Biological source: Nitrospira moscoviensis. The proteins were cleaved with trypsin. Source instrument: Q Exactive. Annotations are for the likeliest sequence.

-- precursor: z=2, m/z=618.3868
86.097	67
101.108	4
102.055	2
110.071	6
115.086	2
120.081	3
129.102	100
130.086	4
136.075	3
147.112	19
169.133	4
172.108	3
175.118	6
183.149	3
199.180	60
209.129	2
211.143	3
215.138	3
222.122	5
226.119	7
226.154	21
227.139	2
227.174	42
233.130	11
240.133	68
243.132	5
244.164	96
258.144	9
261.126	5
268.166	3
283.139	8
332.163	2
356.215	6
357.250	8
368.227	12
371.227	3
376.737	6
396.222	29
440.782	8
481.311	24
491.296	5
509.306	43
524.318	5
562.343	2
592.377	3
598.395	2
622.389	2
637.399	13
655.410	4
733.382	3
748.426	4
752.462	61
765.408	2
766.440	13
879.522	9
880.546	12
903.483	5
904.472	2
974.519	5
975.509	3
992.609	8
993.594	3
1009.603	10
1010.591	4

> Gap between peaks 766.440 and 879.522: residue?
The distance between the peaks is 113.082, which fits the residue mass of leucine or isoleucine (L/I), 113.084.

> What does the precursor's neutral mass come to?
The m/z less the proton mass (1.00728), all multiplied by 2, is 1234.759 Da.

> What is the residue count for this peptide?
12 amino acid residues.

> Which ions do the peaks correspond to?
* 147.11 = y1 +K
* 244.16 = y2 +P
* 357.25 = y3 +L
* 598.40 = y6 +AGL
* 655.41 = y7 +G
* 752.46 = y8 +P
* 376.74 = y8²⁺
* 880.55 = y9 +K
* 440.78 = y9²⁺
* 1009.60 = y10 +E
* 227.17 = b2 +LL
* 356.22 = b3 +E
* 766.44 = b8
* 879.52 = b9 +L
* 992.61 = b10 +L
* 129.10 = y1-H2O
* 130.09 = y1-NH3
* 226.15 = y2-H2O
* 227.14 = y2-NH3
* 368.23 = y8-NH3²⁺
* 748.43 = b8-H2O
* 199.18 = a2
* 183.15 = internal LP-CO
* 211.14 = internal LP
* 215.14 = internal LE-CO
* 226.12 = internal PGA
* 240.13 = internal EK-H2O
* 243.13 = internal LE
* 258.14 = internal EK
* 283.14 = internal PGAG
* 371.23 = internal LEK
* 396.22 = internal PGAGL
* 509.31 = internal PGAGLL
* 86.10 = Imm-L/I
* 101.11 = Imm-K
* 102.06 = Imm-E

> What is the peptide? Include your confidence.
* LLEKPGAGLLPK (very high)

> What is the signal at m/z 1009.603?
mz=1009.603; ion=y10; description=the last 10 residues (EKPGAGLLPK), charge 1+

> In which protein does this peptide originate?
Uncharacterized protein (NITMOv2_3924, A0A0K2GHH2), residues 86 to 97.